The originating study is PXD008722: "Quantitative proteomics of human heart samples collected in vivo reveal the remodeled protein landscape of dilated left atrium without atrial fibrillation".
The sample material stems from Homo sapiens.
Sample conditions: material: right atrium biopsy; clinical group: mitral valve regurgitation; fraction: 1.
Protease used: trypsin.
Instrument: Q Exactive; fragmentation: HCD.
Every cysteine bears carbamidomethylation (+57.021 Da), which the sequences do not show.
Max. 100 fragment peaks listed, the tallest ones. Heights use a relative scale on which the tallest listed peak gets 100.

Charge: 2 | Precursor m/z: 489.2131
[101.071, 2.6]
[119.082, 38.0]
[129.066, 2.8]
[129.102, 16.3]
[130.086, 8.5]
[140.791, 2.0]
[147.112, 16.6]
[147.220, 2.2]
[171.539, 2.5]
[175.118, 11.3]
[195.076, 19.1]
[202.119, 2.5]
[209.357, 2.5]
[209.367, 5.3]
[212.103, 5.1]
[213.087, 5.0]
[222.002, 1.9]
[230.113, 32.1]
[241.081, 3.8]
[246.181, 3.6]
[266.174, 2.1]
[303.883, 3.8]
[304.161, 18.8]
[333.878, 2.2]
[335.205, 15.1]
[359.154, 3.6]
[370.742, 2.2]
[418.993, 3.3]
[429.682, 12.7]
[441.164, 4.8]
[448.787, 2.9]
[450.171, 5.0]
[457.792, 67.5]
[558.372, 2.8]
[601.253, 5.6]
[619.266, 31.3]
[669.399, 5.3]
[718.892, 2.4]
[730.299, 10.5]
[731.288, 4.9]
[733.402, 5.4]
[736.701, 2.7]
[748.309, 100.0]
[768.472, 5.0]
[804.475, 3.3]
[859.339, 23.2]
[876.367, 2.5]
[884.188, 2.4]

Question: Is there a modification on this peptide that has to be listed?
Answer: No reportable modification.

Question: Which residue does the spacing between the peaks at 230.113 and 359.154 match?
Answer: The observed gap, 129.041, agrees with the residue mass of glutamate (E), 129.043.

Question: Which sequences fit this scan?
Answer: TQEEGEER - very high

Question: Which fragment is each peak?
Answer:
175.118  y1
304.161  y2
619.266  y5
748.309  y6
876.367  y7
230.113  b2
359.154  b3
601.253  y5-H2O
730.299  y6-H2O
731.288  y6-NH3
859.339  y7-NH3
429.682  y7-H2O 2+
212.103  b2-H2O
213.087  b2-NH3
202.119  a2
101.071  immonium Q

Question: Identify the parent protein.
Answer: Diablo IAP-binding mitochondrial protein (DIABLO, Q9NR28), residues 220 to 227.

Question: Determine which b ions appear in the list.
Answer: b2 and b3.

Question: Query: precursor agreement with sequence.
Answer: +1.9 ppm, based on a calculated m/z of 489.2122.

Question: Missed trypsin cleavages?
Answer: No missed sites.